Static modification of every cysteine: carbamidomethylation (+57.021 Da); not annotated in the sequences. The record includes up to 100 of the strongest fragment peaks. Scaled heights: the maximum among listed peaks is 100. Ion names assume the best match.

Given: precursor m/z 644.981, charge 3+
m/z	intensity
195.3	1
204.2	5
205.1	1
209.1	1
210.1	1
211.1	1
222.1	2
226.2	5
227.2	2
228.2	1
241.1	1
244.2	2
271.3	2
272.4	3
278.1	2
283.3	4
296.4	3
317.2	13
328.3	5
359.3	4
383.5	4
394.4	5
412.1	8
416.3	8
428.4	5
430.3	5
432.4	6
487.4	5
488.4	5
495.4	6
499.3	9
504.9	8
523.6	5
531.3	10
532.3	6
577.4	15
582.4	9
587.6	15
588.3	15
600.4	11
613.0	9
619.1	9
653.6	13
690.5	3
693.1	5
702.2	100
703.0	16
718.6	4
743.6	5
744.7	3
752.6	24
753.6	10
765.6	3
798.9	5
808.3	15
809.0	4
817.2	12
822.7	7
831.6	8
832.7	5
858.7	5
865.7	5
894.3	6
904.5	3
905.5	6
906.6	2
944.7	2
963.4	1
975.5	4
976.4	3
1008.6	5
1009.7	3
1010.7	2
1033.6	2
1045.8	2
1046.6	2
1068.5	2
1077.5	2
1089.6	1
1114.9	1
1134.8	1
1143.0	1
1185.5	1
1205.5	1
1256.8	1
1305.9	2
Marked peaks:
- 428.4: y4
- 499.3: y5 +A
- 765.6: y7 +HE
- 1008.6: y10 +GEG
- 504.9: y10(2+)
- 702.2: y14(2+)
- 752.6: y15(2+) +T
- 817.2: y16(2+) +E
- 587.6: y17(3+) +K
- 430.3: b4
- 531.3: b5 +T
- 858.7: b17(2+)
- 600.4: a6
- 653.6: y13(2+) or b13(2+)
- 808.3: y16-H2O(2+) or y16-NH3(2+)
- 1009.7: y10+i
Peptide call: GDKETPPAEGEGHEAPIAK
Match confidence: 99%
Could also be: none close
Mods: none; Explained intensity: 45%; Cleavages seen: 9 of 18; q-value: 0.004; Source protein: SH3 and PX domain-containing protein 2A (SH3PXD2A, Q5TCZ1); Location: 357-375; Protein's organism: Homo sapiens; Termini: one end was not made by the enzyme; Order not shown by the fragments: G1-D2, P6-E9, G10-G12, H13-E14, P16-I17, A18-K19

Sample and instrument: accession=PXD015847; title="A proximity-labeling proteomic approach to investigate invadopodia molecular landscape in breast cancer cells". The sample under study is from Homo sapiens. Conditions of this sample: strain: MDA-MB-231; material: cells; extract: avidin pulldown of biotinylated proteins. Enzyme: trypsin. Data were collected on LTQ Orbitrap Velos. MS2 resolution: low (0.5 m/z tolerance).